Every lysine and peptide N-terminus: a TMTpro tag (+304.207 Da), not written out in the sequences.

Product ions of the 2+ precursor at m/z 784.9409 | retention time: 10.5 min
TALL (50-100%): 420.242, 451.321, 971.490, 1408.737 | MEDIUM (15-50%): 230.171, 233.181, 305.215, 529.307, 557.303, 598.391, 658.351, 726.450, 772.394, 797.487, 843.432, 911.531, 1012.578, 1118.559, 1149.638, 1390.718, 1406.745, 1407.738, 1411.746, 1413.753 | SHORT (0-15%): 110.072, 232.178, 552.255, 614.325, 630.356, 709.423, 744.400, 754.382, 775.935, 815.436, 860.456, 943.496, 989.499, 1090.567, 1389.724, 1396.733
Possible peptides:
1. DHTNAQFK	very high, 99%
Modified residues: only the fixed ones; Molecular formula: C57[13C]14H111N15[15N]4O20; Error: +4.4 ppm; Intensity explained: 70%; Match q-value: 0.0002; Protein's organism: Mus musculus
Fragment matches:
110.072	Imm-H
305.215	cleaved tag
420.242	b1
451.321	y1
529.307	a2
557.303	b2
598.391	y2
630.356	a3
658.351	b3
709.423	y3-NH3
726.450	y3
744.400	a4
754.382	b4-H2O
772.394	b4
775.935	parent-H2O 2+
797.487	y4
815.436	a5
843.432	b5
911.531	y5
943.496	a6
971.490	b6
1012.578	y6
1090.567	a7
1118.559	b7
1149.638	y7

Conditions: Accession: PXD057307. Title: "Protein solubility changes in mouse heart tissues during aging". The material is from Mus musculus. Sample conditions: material: heart tissue; fraction: 31. Protein digestion was performed with trypsin. Note that the data were acquired on Q Exactive HF with HCD fragmentation.